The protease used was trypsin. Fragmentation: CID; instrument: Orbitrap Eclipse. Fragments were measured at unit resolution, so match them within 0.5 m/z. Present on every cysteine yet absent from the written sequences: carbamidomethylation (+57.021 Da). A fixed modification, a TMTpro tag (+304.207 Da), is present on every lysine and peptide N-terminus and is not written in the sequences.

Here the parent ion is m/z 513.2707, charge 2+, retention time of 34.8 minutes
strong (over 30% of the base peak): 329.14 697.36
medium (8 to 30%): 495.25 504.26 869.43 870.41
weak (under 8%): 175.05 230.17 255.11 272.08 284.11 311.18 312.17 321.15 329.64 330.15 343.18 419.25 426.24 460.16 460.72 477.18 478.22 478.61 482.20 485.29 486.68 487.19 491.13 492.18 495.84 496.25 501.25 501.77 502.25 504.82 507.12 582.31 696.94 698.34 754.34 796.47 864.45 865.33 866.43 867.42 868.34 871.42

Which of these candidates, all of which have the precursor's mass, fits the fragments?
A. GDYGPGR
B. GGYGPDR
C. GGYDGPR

GGYDGPR, choice C.

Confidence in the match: 95%
Peak annotations: y1 at 175.05, y3-NH3 at 312.17, y3 at 329.14, y4-H2O at 426.24, prec-H2O++ at 504.26, b3 at 582.31, b4 at 697.36, b4 13C at 698.34, b5 at 754.34